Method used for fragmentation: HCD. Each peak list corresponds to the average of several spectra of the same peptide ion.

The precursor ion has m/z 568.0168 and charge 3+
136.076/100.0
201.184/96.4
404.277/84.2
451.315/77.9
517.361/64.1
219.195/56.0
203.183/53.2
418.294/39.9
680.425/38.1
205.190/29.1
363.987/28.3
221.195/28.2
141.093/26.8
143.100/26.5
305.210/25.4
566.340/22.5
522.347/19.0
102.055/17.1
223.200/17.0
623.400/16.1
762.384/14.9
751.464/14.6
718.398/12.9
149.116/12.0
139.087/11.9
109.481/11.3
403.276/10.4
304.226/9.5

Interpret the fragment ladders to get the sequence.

The precursor at m/z 568.0168 with charge 3+ has a neutral mass of 1701.029 Da.

y fragments, read from the C-terminus, starting with one water and one proton (19.018):
y1 451.315: +432.297 = K(+304.21)
y2 522.347: +71.032 = A
y3 623.400: +101.053 = T
Mass difference, last y ion to MH+: 1078.64 = a gap, not read here

b-ion ladder, read starting at the N-terminus, from a single proton (1.007):
b1 404.277: +403.270 = V with the terminal +304.21
b2 517.361: +113.084 = L/I
b3 680.425: +163.064 = Y
b4 751.464: +71.039 = A

b 751.464 plus y 623.400 differs from the neutral mass plus two protons by 328.18 = a gap, not read here

Reading, N- to C-terminus: (+304.21)-VLYA{328.18}TAK(+304.21) (unresolved stretches are given as masses). I and L are not distinguished.

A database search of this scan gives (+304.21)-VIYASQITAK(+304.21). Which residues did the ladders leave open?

Gap 328.18 -> SQI (328.175)
The whole peptide comes to 1701.029 Da, against 1701.029 measured.

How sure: 0.99
Fragment ions:
451.315 y1
522.347 y2
623.400 y3
404.277 b1
517.361 b2
680.425 b3
751.464 b4
136.076 imm. Y
305.210 tag ion